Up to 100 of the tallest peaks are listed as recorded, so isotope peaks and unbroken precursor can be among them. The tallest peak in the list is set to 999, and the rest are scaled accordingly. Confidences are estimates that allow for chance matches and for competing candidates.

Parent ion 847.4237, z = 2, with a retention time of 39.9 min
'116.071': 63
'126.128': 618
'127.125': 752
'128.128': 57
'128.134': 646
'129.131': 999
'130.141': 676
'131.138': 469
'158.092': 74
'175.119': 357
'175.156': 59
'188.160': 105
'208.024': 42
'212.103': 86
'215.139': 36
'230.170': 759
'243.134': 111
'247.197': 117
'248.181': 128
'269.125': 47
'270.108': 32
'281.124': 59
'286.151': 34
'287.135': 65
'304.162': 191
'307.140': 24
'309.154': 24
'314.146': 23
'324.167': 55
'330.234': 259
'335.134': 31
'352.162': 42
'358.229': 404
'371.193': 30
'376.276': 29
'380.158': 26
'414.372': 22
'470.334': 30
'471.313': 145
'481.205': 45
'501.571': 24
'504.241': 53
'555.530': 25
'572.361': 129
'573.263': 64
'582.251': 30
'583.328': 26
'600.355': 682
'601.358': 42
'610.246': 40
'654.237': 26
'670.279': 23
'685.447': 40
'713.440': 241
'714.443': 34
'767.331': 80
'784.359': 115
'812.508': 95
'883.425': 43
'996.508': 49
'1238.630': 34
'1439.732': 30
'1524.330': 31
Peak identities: 175.12 = y1; 304.16 = y2; 504.24 = y4; 358.23 = b1; 471.31 = b2; 600.36 = b3; 713.44 = b4; 812.51 = b5; 158.09 = y1-NH3; 286.15 = y2-H2O; 287.14 = y2-NH3; 573.26 = y5-H3PO4; 784.36 = y7-H3PO4; 883.43 = y8-H3PO4; 996.51 = y9-H3PO4; 1238.63 = y11-H3PO4; 583.33 = b3-NH3; 330.23 = a1; 572.36 = a3; 685.45 = a4; 212.10 = int PN; 215.14 = int LE-CO; 243.13 = int LE; 230.17 = whole tag; 126.13 = tag reporter; 127.13 = tag reporter; 128.13 = tag reporter; 128.13 = tag reporter; 129.13 = tag reporter; 130.14 = tag reporter; 131.14 = tag reporter; 601.36 = b3 iso1; 714.44 = b4 iso1
Possible identities:
1. (+229.16)-QLEIVPNS(+79.97)AEER - 99%
Modifications: a TMT 6/10/11-plex tag on the N-terminus and phosphorylation on S8
Calculated monoisotopic mass: 1692.8287 Da
Precursor mass error: +2.5 ppm
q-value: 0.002
Species: Bos taurus
Observed mass: 1692.833 Da
Residues the ladder does not order: P6-S8, A9-E10

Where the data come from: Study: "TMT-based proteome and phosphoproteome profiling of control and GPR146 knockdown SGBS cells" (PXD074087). The origin of the sample is Homo sapiens. Experimental condition: strain: SGBS; material: preadipocyte cells; extract: TiO2-enriched phosphopeptides; multiplexed conditions: control and GPR146 knockdown, 3 replicates each. For digestion, trypsin was used. The spectra come from Orbitrap Fusion Lumos, and fragmentation was by HCD.